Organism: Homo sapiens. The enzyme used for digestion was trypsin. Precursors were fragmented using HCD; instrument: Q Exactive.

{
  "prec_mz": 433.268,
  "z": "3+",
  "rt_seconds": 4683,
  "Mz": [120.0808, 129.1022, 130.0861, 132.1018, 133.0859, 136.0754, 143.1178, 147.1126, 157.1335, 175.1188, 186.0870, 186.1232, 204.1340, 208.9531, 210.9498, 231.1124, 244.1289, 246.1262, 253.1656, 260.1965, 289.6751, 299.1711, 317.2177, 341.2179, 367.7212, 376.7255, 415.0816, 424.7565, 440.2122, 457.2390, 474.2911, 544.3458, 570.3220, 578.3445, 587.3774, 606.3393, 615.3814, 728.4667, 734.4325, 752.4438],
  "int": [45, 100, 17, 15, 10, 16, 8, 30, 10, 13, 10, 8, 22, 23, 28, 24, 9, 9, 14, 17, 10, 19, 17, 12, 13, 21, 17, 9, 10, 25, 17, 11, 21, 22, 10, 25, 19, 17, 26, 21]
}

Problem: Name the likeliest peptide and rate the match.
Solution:
1. KDNVLLANLLGK | 99%

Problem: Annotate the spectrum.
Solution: 129.1022 = y1-H2O; 147.1126 = y1; 457.2390 = b4; 204.1340 = y2; 570.3220 = b5; 615.3814 = y6; 299.1711 = int. LAN; 728.4667 = y7; 130.0861 = y1-NH3; 317.2177 = y3; 341.2179 = int. NLL; 544.3458 = y5; 440.2122 = b4-NH3; 244.1289 = b2; 186.1232 = y2-H2O

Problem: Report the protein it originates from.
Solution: Hemicentin-1 (HMCN1, Q96RW7), residues 4204 to 4215.